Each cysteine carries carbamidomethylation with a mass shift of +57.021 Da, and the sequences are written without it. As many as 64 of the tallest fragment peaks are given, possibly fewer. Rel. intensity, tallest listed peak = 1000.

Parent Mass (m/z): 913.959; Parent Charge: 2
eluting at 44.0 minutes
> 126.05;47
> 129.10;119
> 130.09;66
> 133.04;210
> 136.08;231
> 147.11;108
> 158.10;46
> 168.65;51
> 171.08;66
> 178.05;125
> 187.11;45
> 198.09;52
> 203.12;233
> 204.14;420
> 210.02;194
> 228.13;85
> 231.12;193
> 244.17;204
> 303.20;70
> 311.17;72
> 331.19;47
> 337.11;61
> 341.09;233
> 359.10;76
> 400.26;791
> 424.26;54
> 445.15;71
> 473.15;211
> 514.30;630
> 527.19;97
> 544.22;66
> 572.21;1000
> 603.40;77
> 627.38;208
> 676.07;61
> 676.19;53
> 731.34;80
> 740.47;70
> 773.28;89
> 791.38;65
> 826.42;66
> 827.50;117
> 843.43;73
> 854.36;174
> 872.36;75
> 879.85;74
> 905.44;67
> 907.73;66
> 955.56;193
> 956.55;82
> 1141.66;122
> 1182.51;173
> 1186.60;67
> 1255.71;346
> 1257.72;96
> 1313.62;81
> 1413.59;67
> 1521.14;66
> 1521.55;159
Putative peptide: (pyro)-QSCNVNSVQSLINPVGK
P(correct): 99%
Also possible: none close
Monoisotopic mass: 1825.8992 Da
Matched intensity: 67%
Bonds covered: 14 of 16
Protein: BAR domain-containing protein (DDB_G0285851, Q54MM9)
Species: Dictyostelium discoideum
Precursor neutral mass: 1825.903 Da
Stretches of unproven order: Q1-C3
Explained peaks: b5 = 572.21; y4 = 400.26; y5 = 514.30; y2 = 204.14; y12 = 1255.71; b3-H2O = 341.09; b4 = 473.15; imm. C(cam) = 133.04; y6 = 627.38; y9 = 955.56; b11-H2O = 1182.51; y11 = 1141.66; y1-H2O = 129.10; y8 = 827.50; y1 = 147.11; b7 = 773.28; int. VQ = 228.13; b12 = 1313.62; b3 = 359.10; b8 = 872.36; int. NPV = 311.17; a4 = 445.15; y7 = 740.47; y3 = 303.20; precursor-NH3²⁺ = 905.44; y1-NH3 = 130.09; a5 = 544.22; a2 = 171.08; int. INPV = 424.26; y2-NH3 = 187.11

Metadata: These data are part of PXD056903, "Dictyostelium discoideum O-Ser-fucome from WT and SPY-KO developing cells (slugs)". The sample originates from Dictyostelium discoideum. Experimental condition: strain: AX3; genotype: wild type; treatment: immunoprecipitation with anti-O-Ser-fucose antibody; extract: anti-FOS immunoprecipitate. Enzymatic digestion was performed using trypsin. Run on Q Exactive Plus, fragmented with HCD.